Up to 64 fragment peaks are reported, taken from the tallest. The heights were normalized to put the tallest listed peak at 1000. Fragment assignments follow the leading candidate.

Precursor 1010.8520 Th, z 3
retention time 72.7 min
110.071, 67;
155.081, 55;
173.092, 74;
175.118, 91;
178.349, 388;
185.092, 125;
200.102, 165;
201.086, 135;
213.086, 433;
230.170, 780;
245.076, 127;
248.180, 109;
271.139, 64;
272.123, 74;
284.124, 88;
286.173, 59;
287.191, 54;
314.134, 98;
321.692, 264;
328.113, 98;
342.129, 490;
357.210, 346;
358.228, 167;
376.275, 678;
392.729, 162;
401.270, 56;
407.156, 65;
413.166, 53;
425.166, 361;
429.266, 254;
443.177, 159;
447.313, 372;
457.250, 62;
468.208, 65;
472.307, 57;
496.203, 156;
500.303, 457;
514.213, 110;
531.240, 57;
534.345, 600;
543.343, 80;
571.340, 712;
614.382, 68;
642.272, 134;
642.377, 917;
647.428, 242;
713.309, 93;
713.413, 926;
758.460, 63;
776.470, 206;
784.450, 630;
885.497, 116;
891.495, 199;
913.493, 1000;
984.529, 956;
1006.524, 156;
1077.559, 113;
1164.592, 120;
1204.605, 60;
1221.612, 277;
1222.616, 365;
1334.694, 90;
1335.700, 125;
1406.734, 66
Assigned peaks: 175.118 -> y1 +R; 713.413 -> b5; 784.450 -> b6 +A; 913.493 -> b7 +Q[Deamidated]; 984.529 -> b8 +A; 1222.616 -> b19++; 1335.700 -> b21++ +EP; 885.497 -> a7
Best hit: [TMT6plex]-IPGTDAQ[Deamidated]AQAEDM[Oxidation]NVK[TMT6plex]LEGEPSVR (0.70); [TMT6plex]-IPGTDAQ[Deamidated]AQAEDMNVK[TMT6plex]LEGEP[Oxidation]SVR (0.10)

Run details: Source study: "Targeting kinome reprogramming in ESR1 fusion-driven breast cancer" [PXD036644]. Species in the dataset: Homo sapiens and Mus musculus. Sample conditions: material: patient-derived xenograft tumor; clinical group: ER-positive breast cancer; fraction: 05. The sample was digested using trypsin. Fragmentation by HCD; spectra measured on LTQ Orbitrap.